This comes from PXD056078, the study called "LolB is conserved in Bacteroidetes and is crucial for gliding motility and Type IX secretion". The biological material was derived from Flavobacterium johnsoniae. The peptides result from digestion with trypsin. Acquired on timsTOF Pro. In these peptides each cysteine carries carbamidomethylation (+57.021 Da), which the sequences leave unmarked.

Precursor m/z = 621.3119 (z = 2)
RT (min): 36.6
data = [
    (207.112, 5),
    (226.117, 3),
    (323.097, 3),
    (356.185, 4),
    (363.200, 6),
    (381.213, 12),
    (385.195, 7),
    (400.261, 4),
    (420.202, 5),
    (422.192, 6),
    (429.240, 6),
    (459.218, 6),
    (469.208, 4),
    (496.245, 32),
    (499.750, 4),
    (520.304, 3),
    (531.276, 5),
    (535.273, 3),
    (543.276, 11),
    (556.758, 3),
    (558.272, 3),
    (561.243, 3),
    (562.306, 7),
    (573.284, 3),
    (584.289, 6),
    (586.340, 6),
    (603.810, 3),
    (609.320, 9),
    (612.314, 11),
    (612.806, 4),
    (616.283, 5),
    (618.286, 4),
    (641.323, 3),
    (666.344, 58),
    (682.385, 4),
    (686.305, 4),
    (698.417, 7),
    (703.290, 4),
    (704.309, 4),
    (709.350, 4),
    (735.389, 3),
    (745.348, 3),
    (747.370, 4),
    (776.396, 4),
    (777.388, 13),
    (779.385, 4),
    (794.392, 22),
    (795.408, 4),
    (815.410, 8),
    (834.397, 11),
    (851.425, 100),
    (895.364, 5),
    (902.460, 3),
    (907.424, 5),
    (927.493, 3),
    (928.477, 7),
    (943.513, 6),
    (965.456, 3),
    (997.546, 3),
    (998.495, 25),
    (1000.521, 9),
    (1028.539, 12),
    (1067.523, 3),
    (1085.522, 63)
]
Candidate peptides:
1. GVSFGQGIDFSK (prob. 99%)
Modifications: none; Theoretical neutral mass: 1240.6088 Da; Precursor mass error: +0.4 ppm; Bond coverage: 8 of 11; Neutral mass: 1240.609 Da
Ions assigned: 381.21 y3+, 496.25 y4+, 609.32 y5+, 666.34 y6+, 794.39 y7+, 851.43 y8+, 998.50 y9+, 499.75 y9++, 1085.52 y10+, 363.20 y3-H2O+, 776.40 y7-H2O+, 777.39 y7-NH3+, 834.40 y8-NH3+, 1067.52 y10-H2O+, 584.29 y11-NH3++, 226.12 b3-H2O+, 558.27 b6-H2O+, 612.31 precursor-H2O++, 612.81 precursor-NH3++